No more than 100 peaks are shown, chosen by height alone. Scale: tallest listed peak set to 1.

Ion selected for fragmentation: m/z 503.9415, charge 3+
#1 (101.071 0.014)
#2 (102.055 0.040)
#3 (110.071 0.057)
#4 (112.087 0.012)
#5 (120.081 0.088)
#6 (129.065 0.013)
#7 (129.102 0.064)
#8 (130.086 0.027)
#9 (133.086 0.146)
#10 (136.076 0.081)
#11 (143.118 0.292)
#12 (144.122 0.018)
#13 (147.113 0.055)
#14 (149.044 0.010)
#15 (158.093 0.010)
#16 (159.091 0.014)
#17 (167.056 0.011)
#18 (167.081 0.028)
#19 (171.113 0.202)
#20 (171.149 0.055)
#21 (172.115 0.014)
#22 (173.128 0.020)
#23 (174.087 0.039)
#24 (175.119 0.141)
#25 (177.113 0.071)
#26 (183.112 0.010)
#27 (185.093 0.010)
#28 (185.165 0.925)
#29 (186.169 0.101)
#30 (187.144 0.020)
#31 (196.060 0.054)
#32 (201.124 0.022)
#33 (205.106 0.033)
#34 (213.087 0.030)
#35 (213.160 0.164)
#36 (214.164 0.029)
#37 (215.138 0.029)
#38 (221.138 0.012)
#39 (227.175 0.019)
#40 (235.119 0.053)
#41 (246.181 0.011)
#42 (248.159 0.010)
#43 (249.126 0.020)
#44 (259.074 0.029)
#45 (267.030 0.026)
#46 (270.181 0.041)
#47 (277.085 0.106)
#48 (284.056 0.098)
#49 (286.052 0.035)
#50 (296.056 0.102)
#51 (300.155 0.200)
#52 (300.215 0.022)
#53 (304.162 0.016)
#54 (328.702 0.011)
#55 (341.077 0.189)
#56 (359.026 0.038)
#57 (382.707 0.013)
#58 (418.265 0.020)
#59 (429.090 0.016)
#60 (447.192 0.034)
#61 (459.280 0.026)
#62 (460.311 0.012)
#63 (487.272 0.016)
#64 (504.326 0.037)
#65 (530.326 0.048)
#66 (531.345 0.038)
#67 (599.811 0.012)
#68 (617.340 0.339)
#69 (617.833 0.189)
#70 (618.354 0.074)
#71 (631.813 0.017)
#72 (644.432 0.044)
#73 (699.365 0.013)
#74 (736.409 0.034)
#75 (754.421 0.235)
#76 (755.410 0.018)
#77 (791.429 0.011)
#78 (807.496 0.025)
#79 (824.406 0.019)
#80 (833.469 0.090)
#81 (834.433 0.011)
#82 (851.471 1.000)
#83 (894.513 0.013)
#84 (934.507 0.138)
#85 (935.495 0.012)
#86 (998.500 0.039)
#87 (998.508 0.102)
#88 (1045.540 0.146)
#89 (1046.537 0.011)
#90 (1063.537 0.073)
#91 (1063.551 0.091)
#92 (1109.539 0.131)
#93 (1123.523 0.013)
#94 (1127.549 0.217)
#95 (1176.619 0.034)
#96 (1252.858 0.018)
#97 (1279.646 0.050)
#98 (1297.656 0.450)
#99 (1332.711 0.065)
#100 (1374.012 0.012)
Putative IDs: {"LVGIEM[Oxidation]PHSLLER": 0.99}
Molecular formula: C66H112N18O20S
Calculated monoisotopic mass: 1508.8021 Da
Error: +0.4 ppm
Explained intensity: 65%
Backbone bonds with an ion: 9 of 12
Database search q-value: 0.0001
Taxon: Danio rerio
Observed mass: 1508.803 Da
Peak annotations: {"102.055": "imm. E", "110.071": "imm. H", "112.087": "imm. R-NH3", "143.118": "GI-CO internal", "144.122": "GI-CO internal M+1", "158.093": "y1-NH3", "171.113": "GI internal", "172.115": "GI internal M+1", "173.128": "SL-CO internal", "175.119": "y1", "183.112": "SL-H2O internal", "185.165": "a2", "186.169": "a2 M+1", "201.124": "SL internal", "213.160": "b2", "214.164": "b2 M+1", "227.175": "LL internal", "235.119": "PH internal", "259.074": "EM[Oxidation]-H2O internal", "270.181": "b3", "277.085": "EM[Oxidation] internal", "300.155": "GIE internal", "304.162": "y2", "447.192": "GIEM[Oxidation] internal", "530.326": "y4", "736.409": "y6-H2O", "754.421": "y6", "755.410": "precursor 2+", "833.469": "y7-H2O", "851.471": "y7", "934.507": "y8-CH4SO", "998.508": "y8", "1063.551": "y9-CH4SO", "1109.539": "y9-H2O", "1127.549": "y9", "1279.646": "y11-H2O", "1297.656": "y11"}

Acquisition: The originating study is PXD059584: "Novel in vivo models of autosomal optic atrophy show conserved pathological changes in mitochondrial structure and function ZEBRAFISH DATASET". Species of origin: Danio rerio. Experimental condition: material: larval heads. Digestion: trypsin. These spectra were measured on Q Exactive. The software merged each recognised isotope cluster into one peak at charge 1.